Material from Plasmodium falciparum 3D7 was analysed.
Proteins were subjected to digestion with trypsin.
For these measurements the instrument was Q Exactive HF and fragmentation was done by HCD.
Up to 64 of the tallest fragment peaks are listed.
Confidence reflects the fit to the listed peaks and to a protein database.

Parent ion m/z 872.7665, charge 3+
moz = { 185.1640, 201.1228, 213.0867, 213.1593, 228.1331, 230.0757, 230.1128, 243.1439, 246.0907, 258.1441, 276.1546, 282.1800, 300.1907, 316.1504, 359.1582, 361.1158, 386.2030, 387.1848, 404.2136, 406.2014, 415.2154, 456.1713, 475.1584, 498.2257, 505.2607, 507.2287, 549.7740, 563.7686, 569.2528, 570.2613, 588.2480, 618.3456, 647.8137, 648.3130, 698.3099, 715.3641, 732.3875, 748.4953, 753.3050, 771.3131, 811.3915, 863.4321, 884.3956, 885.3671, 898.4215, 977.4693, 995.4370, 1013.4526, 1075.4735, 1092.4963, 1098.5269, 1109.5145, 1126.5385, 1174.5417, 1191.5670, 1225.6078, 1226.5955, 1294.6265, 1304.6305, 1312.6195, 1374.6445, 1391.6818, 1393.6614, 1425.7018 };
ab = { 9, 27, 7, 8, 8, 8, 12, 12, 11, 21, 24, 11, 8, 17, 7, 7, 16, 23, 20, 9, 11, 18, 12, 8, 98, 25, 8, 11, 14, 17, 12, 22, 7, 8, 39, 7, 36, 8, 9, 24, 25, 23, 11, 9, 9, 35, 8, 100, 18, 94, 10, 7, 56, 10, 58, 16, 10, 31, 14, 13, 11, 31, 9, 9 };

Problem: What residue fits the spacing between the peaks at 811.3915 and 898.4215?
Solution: The spacing of 87.0300 matches serine (S), whose residue mass is 87.0320.

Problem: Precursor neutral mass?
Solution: 2615.278 Da. Working: subtract the proton mass 1.00728 from the m/z, then multiply by 3.

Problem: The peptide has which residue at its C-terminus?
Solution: The residue is lysine (K).

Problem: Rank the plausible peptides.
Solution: KNPDDQISDLVSLVDNMNITQEK [99%]

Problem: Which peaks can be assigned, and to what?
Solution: b9 at 1013.45, y4 at 505.26, y9 at 1092.50, y10 at 1191.57, b10 at 1126.54, b6 at 698.31, y6 at 732.39, y8 at 977.47, b12-H2O at 1294.63, y12 at 1391.68, internal-IS at 201.12, b7 at 811.39, b9(2+) at 507.23, y2 at 276.15, y3-NH3 at 387.18, y7 at 863.43, y5 at 618.35, y2-H2O at 258.14, y3 at 404.21, internal-PDDQ at 456.17, y9-NH3 at 1075.47, internal-ISD at 316.15, y3-H2O at 386.20, b11 at 1225.61, internal-PDDQI at 569.25, internal-DNMN at 475.16, b2 at 243.14, internal-TQ at 230.11, internal-LVS-H2O at 282.18, internal-SDLV at 415.22, internal-NM at 246.09, b10(2+) at 563.77, y12-NH3 at 1374.64, b22-H2O(2+) at 1226.60, y10-NH3 at 1174.54, b20-NH3(2+) at 1098.53, b7(2+) at 406.20, b8 at 898.42, internal-LV-CO at 185.16, b9-H2O at 995.44, internal-NI at 228.13, b12-NH3(2+) at 648.31, internal-LVS at 300.19, b9-H2O(2+) at 498.23, internal-DN at 230.08, internal-LV at 213.16, b12-H2O(2+) at 647.81, y6-NH3 at 715.36, internal-TQE at 359.16, b10-NH3 at 1109.51, internal-DNM at 361.12, internal-PD at 213.09

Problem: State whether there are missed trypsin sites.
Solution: Number missed: 1, directly after K1.

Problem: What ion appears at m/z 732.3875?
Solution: m/z 732.3875 is due to y6, that is, the last 6 residues (NITQEK), charge 1+.